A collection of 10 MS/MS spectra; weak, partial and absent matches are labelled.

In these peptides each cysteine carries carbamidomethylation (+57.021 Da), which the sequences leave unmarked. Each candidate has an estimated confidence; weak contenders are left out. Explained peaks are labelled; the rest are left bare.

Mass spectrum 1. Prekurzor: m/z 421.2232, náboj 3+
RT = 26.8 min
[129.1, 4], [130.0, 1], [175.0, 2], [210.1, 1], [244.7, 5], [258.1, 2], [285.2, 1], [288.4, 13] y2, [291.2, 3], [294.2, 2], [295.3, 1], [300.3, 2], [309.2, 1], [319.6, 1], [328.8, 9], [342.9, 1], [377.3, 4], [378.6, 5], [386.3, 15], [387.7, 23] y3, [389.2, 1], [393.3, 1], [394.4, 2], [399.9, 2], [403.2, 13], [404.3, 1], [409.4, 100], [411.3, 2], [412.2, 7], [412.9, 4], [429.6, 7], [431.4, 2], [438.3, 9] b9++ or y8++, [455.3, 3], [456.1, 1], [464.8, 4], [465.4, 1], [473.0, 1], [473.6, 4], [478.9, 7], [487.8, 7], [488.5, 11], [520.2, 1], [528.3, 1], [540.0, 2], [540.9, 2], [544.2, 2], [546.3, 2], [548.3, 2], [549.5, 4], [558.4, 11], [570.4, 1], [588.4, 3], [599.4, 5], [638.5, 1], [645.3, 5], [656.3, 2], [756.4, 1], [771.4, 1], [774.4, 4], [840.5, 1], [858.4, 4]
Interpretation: ESIGQTMGAVLR, 55% or WRRDCTVLR, 5% or other, 40%
The fragments do not clearly separate these candidates.

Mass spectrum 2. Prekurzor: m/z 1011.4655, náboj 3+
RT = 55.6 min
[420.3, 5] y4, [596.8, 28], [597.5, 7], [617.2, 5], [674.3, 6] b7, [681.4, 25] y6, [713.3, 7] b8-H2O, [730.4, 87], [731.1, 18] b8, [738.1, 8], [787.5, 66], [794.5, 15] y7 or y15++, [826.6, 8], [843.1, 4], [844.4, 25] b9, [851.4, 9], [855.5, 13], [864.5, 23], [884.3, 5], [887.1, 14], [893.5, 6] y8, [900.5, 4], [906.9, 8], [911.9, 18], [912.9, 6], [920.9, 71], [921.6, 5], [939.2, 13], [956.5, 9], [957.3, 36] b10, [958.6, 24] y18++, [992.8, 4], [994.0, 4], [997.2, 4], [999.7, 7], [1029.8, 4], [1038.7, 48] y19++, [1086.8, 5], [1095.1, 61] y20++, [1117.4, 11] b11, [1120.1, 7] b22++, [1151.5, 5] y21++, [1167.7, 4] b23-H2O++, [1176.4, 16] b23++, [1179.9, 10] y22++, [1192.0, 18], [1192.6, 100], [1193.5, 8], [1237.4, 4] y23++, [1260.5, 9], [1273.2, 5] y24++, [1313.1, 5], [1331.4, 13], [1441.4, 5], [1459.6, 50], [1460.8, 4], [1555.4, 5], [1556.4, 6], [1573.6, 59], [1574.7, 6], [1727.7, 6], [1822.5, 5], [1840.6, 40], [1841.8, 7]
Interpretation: LSGDDADGLLCEAQNPGLPSEVITCGESK, 90%
Mods: only the fixed ones | Elemental formula: C124H202N34O50S2 | Theoretical neutral mass: 3031.3750 Da | Explained intensity: 30% | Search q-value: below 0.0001

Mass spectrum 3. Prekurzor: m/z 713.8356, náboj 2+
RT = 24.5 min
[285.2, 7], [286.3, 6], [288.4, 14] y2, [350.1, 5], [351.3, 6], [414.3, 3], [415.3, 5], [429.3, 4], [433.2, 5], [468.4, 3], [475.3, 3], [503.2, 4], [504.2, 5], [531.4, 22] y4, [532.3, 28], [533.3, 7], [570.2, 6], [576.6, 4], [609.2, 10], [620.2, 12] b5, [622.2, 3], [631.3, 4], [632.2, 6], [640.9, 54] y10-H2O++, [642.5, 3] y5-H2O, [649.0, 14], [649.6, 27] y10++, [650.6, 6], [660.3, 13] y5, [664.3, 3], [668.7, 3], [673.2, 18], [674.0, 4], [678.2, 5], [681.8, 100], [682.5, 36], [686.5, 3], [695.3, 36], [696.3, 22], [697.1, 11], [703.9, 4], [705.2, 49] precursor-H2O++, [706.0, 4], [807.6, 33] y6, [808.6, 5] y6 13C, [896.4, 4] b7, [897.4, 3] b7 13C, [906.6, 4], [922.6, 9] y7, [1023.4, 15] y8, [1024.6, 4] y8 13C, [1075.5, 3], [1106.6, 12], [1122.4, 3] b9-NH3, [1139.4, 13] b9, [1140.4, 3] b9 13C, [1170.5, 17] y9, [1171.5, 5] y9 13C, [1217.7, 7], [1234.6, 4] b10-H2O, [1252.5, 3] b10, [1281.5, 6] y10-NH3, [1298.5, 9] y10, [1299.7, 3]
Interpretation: KQM[+15.9949]TDFENELR, 99%
Mods: oxidation on M3 | Elemental formula: C59H95N17O22S | Theoretical neutral mass: 1425.6558 Da | Explained intensity: 44% | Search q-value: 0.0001

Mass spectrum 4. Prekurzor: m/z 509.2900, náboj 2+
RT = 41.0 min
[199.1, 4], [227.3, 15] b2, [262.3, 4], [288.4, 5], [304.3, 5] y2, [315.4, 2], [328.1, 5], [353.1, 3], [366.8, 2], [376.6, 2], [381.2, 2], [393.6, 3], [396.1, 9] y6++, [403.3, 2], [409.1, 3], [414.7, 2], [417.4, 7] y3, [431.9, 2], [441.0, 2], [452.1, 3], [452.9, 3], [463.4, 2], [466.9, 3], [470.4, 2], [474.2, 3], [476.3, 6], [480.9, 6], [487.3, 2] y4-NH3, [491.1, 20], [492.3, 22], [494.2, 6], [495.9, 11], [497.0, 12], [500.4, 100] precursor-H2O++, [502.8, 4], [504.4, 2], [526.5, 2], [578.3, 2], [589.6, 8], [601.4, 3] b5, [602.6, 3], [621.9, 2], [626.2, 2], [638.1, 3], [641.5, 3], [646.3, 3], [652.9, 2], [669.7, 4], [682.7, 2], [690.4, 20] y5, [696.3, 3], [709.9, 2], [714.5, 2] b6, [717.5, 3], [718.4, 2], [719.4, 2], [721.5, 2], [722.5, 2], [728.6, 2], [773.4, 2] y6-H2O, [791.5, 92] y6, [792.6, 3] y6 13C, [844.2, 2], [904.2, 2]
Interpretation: IITWSLER, 99%
Mods: none | Elemental formula: C47H76N12O13 | Theoretical neutral mass: 1016.5655 Da | Explained intensity: 56% | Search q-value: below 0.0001

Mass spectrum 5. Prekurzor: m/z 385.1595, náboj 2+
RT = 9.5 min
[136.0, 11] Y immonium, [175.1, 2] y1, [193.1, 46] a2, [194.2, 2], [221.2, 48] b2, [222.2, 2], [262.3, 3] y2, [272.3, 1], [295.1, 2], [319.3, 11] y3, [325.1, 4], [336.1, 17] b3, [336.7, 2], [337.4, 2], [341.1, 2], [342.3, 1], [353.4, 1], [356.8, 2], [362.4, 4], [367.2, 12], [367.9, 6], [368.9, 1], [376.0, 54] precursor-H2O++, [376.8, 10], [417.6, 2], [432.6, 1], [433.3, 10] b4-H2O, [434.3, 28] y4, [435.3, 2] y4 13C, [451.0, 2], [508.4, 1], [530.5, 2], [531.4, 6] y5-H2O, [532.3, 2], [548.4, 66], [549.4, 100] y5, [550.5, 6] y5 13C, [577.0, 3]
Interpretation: GYDDGSR, 99%
Mods: none | Elemental formula: C30H44N10O14 | Theoretical neutral mass: 768.3038 Da | Explained intensity: 72% | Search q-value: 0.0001

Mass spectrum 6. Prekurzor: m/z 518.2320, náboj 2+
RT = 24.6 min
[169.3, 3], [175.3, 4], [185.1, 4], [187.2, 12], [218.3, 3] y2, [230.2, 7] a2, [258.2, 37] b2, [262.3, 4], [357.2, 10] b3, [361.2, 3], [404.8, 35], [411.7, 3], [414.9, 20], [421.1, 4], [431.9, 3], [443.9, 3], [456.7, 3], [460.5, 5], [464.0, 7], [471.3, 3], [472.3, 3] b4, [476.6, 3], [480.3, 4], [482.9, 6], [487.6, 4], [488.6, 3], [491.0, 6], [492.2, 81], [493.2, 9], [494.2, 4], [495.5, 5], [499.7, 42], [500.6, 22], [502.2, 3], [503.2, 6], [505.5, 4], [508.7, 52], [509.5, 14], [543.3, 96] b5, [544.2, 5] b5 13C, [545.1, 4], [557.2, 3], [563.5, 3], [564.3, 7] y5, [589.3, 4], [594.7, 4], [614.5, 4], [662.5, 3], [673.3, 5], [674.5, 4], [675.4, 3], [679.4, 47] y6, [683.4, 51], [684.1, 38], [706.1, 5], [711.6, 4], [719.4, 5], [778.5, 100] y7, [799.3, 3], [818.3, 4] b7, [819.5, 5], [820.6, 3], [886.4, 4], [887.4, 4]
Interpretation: AWVDACDAK, 99%
Mods: only the fixed ones | Elemental formula: C44H66N12O15S | Theoretical neutral mass: 1034.4491 Da | Explained intensity: 37% | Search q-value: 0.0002

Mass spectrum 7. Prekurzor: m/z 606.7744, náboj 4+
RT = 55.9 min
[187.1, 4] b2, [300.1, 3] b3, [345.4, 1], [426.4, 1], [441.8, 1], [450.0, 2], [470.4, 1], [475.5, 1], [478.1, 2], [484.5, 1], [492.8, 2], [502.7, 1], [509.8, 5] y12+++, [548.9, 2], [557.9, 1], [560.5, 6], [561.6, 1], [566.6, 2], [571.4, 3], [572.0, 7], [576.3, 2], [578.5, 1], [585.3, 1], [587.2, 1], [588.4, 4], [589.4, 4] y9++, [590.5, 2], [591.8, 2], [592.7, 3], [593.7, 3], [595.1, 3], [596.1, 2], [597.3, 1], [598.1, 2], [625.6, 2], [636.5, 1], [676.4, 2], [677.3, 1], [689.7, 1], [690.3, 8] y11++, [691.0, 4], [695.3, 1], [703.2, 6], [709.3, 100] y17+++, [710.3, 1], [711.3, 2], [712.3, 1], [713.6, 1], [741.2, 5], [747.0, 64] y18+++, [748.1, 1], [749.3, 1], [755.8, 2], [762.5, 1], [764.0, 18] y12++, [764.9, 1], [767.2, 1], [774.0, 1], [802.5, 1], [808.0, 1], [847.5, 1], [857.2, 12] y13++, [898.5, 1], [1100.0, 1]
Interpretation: GELPDLSWFDSYHSYDDHLK, 90%
Mods: none | Elemental formula: C111H150N26O36 | Theoretical neutral mass: 2423.0706 Da | Explained intensity: 67% | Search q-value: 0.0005

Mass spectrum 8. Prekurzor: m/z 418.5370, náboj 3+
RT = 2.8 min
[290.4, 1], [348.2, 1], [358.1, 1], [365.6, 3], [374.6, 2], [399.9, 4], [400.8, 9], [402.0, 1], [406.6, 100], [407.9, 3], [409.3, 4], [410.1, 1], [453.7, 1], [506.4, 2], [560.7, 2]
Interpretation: KETGSGSTGTSGGK, 60% or other, 40%

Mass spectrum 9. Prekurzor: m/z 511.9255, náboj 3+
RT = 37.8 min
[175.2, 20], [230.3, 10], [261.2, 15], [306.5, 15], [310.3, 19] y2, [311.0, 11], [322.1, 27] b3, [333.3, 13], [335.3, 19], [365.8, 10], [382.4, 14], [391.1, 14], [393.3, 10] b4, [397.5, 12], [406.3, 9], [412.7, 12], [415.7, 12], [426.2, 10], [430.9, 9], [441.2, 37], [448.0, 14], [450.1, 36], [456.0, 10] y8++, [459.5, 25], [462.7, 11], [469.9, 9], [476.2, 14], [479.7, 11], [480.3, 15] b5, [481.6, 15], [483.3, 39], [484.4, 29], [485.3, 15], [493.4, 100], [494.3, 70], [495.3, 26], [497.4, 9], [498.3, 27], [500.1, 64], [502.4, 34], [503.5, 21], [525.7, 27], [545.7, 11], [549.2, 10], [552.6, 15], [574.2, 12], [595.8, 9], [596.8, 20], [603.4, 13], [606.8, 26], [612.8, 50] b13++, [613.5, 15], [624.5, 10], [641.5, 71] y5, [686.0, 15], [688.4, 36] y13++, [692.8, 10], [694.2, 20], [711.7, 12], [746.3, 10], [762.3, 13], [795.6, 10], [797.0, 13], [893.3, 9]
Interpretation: GTYASSGLGVAM[+15.9949]LYK, 98%
Mods: oxidation on M12 | Elemental formula: C68H108N16O22S | Theoretical neutral mass: 1532.7545 Da | Explained intensity: 18% | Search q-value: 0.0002

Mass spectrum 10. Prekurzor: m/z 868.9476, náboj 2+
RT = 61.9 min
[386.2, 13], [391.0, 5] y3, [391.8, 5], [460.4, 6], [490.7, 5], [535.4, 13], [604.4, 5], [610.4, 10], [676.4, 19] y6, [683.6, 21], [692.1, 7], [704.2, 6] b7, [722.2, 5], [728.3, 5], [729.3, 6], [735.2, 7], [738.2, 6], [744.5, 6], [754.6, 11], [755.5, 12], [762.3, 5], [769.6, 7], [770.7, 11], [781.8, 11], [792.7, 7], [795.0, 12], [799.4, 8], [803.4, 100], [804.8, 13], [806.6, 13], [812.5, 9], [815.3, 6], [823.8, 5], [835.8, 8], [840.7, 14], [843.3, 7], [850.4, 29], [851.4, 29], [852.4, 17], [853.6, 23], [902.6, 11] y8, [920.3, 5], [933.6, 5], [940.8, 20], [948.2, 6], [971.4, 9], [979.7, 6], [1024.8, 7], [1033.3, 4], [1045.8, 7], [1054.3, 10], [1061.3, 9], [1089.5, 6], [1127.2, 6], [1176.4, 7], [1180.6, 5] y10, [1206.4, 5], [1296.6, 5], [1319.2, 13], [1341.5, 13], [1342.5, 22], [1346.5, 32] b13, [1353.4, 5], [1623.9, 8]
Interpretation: VVDTAAFMLIDAVESR, 90%
Mods: none | Elemental formula: C76H125N19O25S | Theoretical neutral mass: 1735.8815 Da | Explained intensity: 11% | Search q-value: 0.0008

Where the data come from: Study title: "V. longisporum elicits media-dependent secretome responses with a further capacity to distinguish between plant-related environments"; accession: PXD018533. Species sampled: Verticillium longisporum. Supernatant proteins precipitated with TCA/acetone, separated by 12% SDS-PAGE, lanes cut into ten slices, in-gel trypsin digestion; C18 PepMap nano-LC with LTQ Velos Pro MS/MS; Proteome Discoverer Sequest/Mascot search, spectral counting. Recorded for this sample: strain: Vl43; material: culture supernatant (exoproteome); medium: simulated xylem medium; time: 4 days in test medium after 4 days pre-culture. The protease here was trypsin. The measurements used LTQ Orbitrap Velos as the mass spectrometer and CID for fragmentation. Fragment tolerance: 0.5 m/z.